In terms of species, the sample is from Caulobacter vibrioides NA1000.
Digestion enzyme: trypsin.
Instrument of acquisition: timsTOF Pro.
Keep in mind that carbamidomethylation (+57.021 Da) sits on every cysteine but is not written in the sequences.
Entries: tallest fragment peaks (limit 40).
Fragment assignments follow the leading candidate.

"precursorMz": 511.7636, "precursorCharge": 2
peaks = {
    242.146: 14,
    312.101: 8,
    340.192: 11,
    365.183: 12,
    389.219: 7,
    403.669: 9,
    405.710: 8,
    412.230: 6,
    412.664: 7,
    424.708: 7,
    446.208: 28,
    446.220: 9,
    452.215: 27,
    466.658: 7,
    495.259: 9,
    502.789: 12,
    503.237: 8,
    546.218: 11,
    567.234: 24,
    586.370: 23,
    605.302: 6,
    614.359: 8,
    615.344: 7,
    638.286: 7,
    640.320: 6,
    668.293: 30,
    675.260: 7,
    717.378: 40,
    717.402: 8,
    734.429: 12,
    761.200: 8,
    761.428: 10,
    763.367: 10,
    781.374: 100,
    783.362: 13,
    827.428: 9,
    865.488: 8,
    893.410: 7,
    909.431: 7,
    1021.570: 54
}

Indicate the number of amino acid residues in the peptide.
It contains 9 residues.

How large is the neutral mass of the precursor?
First m/z − 1.00728, then × 2: 1021.513 Da.

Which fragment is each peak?
365.183 (y3 +M[+15.9949]AK); 452.215 (y4 +S); 668.293 (y6 +TD); 781.374 (y7 +L); 909.431 (y8 +Q); 242.146 (b2 +IQ); 717.378 (y7-CH4SO); 763.367 (y7-H2O); 640.320 (b6-H2O)

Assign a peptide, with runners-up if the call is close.
IQLTDSM[+15.9949]AK
P(correct): 99%
Other contenders: none close

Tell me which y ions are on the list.
y3, y4, y6, y7 and y8.

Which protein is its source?
UTP--glucose-1-phosphate uridylyltransferase (CCNA_03752, A0A0H3CCD6), residues 237 to 245.

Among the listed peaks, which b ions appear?
b2.